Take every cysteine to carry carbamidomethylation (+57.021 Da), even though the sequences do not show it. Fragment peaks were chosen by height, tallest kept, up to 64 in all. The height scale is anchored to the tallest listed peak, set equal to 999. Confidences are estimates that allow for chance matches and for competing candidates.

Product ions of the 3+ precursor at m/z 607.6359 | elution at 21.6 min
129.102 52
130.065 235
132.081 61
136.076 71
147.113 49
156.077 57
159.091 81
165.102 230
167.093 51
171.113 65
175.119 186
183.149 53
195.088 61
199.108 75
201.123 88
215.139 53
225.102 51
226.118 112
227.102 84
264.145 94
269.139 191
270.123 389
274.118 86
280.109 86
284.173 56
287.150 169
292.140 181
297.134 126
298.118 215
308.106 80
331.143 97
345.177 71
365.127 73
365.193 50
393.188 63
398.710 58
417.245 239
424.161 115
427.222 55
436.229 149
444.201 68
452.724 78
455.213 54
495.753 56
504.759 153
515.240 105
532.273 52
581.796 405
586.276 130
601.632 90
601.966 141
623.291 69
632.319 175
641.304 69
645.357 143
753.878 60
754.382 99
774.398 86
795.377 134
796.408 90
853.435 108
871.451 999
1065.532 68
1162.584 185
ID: QWGSVTPGHPELDLER, 0.99
Modified residues: none | Precursor mass error: +0.3 ppm | Explained intensity: 63% | Order taken from the database: Q1-W2, G3-V5, L14-E15
Identified fragments:
m/z 175.12: y1
m/z 417.25: y3
m/z 532.27: y4
m/z 645.36: y5
m/z 774.40: y6
m/z 871.45: y7
m/z 436.23: y7(2+)
m/z 504.76: y8(2+)
m/z 1065.53: y9
m/z 1162.58: y10
m/z 581.80: y10(2+)
m/z 632.32: y11(2+)
m/z 753.88: y14(2+)
m/z 853.44: y7-H2O
m/z 427.22: y7-H2O(2+)
m/z 495.75: y8-H2O(2+)
m/z 297.13: b2-H2O
m/z 298.12: b2-NH3
m/z 641.30: b6-H2O
m/z 795.38: b8-H2O
m/z 287.15: a2
m/z 601.63: precursor-H2O(3+)
m/z 601.97: precursor-NH3(3+)
m/z 167.09: GH-CO internal
m/z 171.11: TP-CO internal
m/z 195.09: GH internal
m/z 199.11: TP internal
m/z 201.12: VT internal
m/z 227.10: PE internal
m/z 292.14: PGH internal
m/z 345.18: GSVT internal
m/z 393.19: TPGH internal
m/z 455.21: PELD internal
m/z 159.09: immonium W
m/z 754.38: y14(2+) 13C

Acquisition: Digestion was done with trypsin. Instrument: Q Exactive (fragmentation by HCD).